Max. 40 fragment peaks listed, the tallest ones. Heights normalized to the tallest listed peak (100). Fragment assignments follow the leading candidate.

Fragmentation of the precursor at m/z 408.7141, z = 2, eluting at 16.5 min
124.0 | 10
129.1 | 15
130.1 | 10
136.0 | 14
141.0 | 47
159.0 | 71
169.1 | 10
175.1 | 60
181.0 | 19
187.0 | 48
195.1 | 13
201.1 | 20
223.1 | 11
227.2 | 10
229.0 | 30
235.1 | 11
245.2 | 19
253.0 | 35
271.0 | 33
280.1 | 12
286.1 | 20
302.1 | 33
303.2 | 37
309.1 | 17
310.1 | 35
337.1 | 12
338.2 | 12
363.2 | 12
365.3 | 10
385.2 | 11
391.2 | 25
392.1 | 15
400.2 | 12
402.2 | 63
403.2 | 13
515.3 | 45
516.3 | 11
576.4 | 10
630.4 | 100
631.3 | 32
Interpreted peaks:
y1 175.1
y2 303.2
y3 402.2
y4 515.3
y5 630.4
b2 187.0
b3 302.1
y2-NH3 286.1
y3-NH3 385.2
b2-H2O 169.1
a2 159.0
y3+i 403.2
y4+i 516.3
y5+i 631.3
Best match: GEDLVQR
Probability correct: 99%
Other contenders: n/a
Error: -0.1 ppm
Explained intensity: 54%
Backbone bonds with an ion: 5 of 6
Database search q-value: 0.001
Source protein: Utrophin (Utrn, E9Q6R7)
Organism: Mus musculus
Residues the ladder does not order: G1-E2

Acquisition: In terms of species, the sample is from Mus musculus. Sample details: strain: C57BL/6J; material: sciatic nerve myelin fraction (pooled nerves); extract: myelin isolated by sucrose gradient ultracentrifugation. Proteolysis was carried out with trypsin. Spectra were recorded on Orbitrap Fusion Lumos using HCD fragmentation. Fragments were measured at unit resolution, so match them within 0.5 m/z.